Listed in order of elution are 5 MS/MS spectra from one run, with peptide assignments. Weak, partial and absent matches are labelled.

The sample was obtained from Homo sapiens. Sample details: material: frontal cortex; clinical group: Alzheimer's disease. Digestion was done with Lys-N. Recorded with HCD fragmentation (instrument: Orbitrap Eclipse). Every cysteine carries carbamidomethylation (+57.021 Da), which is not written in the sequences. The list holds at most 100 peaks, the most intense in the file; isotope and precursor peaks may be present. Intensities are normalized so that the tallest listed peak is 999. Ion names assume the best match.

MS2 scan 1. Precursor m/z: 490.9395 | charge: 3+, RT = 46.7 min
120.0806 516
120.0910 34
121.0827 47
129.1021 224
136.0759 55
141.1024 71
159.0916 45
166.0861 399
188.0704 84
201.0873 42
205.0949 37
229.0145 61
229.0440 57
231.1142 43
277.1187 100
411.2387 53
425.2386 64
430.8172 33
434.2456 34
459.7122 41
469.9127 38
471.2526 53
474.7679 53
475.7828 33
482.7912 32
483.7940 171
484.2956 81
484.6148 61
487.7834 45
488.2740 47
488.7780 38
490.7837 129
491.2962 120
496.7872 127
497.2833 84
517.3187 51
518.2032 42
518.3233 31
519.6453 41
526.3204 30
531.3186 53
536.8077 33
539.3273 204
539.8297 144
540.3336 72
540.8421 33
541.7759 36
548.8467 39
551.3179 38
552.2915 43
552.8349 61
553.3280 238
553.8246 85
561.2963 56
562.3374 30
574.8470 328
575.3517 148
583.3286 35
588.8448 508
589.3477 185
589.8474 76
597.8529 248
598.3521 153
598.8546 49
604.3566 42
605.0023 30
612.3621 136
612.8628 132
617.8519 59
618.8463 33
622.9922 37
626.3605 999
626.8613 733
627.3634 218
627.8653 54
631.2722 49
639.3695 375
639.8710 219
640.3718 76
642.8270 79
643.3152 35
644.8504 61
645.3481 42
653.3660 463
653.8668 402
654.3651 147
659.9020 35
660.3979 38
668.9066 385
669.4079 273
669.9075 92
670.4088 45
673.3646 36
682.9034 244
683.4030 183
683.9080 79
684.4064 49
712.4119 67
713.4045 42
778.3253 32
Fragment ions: 120.0806 Imm-F; 588.8448 b10 2+; 653.3660 b11 2+; 653.8668 b11 2+ isotope; 166.0861 y1; 553.3280 b9 2+; 589.3477 b10 2+ isotope; 654.3651 b11 2+ 2nd isotope; 496.7872 b8 2+; 277.1187 y2-H2O; 553.8246 b9 2+ isotope; 589.8474 b10 2+ 2nd isotope; 644.8504 b11-NH3 2+; 136.0759 Imm-Y; 488.2740 b8-NH3 2+; 121.0827 Imm-F isotope; 487.7834 b8-H2O 2+; 645.3481 b11-NH3 2+ isotope; 488.7780 b8-NH3 2+ isotope
Hits:
#1 KRYSRSLTIAEF (90%)

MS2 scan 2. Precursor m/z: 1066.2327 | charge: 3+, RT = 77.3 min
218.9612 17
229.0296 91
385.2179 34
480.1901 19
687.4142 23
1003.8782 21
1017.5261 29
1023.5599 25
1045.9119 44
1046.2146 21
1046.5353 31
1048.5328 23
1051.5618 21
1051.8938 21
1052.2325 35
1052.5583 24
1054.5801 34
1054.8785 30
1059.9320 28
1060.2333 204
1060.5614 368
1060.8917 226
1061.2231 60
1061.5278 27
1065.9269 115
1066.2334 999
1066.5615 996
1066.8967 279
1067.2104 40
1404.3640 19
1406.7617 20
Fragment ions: nothing assigned
Hits: no confident match

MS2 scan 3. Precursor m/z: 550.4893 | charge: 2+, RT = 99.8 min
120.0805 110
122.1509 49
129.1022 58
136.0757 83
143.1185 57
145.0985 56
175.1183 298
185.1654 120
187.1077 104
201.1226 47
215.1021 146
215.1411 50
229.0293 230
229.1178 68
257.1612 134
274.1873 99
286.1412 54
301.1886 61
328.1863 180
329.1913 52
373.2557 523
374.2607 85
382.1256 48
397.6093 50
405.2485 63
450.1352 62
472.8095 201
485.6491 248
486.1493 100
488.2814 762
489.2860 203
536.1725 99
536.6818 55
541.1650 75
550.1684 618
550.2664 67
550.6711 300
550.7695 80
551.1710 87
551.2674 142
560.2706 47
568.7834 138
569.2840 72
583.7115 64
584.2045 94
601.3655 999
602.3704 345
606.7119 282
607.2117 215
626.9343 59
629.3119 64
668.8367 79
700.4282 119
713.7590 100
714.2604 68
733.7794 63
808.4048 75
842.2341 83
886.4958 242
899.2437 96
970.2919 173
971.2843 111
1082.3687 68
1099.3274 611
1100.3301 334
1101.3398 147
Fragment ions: nothing assigned
Hits: unassigned

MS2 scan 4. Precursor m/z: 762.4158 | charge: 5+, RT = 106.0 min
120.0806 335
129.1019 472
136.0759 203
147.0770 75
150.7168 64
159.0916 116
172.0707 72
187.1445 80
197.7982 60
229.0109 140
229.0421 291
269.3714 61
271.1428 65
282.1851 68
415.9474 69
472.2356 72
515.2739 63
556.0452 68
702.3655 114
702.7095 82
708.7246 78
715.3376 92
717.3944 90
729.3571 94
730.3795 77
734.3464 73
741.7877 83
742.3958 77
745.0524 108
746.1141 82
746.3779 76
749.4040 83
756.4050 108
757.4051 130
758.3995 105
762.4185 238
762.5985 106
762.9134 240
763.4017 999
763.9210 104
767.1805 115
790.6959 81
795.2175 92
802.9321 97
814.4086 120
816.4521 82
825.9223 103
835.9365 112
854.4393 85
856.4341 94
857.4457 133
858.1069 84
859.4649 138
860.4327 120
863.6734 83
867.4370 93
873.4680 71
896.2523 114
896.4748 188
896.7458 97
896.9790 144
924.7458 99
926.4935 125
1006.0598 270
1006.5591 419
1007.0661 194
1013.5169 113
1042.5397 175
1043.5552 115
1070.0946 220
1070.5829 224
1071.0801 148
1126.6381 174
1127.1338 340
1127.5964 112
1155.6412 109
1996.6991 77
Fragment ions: 1006.5591 y19 2+ isotope; 1127.1338 y21 2+ isotope; 1006.0598 y19 2+; 762.4185 precursor 5+; 1070.0946 y20 2+; 136.0759 Imm-Y; 1007.0661 y19 2+ 2nd isotope; 1042.5397 b10; 1126.6381 y21 2+; 1155.6412 b11; 729.3571 b14 2+; 856.4341 b8; 472.2356 b9 2+
Hits:
#1 KVSPETVDSVIMGNVLQSSSDAIYLARHVGLRVGIP (60%)
#2 another sequence or form (40%)

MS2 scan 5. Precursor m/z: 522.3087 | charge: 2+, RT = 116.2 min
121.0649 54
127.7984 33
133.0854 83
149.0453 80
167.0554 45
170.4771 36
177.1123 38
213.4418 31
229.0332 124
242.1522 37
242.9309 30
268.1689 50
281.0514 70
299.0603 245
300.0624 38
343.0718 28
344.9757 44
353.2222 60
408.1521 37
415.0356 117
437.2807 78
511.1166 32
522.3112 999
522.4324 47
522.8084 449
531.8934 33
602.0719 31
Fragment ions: nothing assigned
Hits: no peptide assigned